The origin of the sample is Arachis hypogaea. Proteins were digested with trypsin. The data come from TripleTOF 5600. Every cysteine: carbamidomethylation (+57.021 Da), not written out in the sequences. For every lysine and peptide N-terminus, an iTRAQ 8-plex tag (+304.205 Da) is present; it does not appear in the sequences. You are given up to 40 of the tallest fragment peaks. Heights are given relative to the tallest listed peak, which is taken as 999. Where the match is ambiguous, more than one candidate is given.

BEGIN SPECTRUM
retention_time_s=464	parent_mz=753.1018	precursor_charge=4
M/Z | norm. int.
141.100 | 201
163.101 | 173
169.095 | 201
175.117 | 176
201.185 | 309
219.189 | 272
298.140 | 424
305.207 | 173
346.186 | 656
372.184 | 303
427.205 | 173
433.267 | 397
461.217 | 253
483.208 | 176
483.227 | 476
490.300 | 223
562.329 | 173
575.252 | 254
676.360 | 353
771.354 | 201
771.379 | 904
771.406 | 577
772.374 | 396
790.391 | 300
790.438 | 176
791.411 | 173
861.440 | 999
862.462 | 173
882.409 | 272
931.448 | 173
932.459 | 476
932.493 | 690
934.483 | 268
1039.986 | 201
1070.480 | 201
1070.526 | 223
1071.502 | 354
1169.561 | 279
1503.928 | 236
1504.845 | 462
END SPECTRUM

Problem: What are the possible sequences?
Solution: QGADNAAPAEGQPEAEVGNQPVNDGNR
Match confidence: very strong

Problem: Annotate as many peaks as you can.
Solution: 169.10 is AP internal | 175.12 is y1 | 298.14 is PAE internal | 346.19 is y3 | 433.27 is b1 | 461.22 is y4 | 490.30 is b2 | 575.25 is y5 | 676.36 is b4 | 771.38 is y7 | 772.37 is b5-H2O | 790.39 is b5 | 861.44 is b6 | 882.41 is y8-NH3 | 932.46 is b7 | 1070.48 is y10 | 1169.56 is y11